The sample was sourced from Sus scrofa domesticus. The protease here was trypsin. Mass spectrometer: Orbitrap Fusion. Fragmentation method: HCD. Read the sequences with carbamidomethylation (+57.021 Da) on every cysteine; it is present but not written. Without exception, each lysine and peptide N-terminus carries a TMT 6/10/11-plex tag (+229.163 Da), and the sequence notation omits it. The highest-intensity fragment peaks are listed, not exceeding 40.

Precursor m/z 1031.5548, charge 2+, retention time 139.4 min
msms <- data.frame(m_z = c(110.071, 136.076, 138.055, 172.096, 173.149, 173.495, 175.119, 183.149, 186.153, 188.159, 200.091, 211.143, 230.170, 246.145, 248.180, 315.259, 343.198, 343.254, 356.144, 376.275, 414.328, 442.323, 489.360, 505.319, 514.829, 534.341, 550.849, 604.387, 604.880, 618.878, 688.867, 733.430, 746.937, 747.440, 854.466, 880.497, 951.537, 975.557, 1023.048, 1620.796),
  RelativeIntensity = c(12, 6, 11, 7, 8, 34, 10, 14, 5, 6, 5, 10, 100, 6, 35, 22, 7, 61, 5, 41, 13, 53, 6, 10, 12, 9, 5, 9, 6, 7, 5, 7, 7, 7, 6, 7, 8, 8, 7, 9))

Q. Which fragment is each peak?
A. 376.275 y(1), 505.319 y(2), 604.387 y(3), 733.430 y(4), 880.497 y(5), 951.537 y(6), 1620.796 y(12), 343.254 b(1), 442.323 b(2), 315.259 a(1), 414.328 a(2), 1023.048 p-NH3²⁺, 230.170 tag ion

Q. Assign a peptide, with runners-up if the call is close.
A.
* LVPGEEEQAFEVEK	99%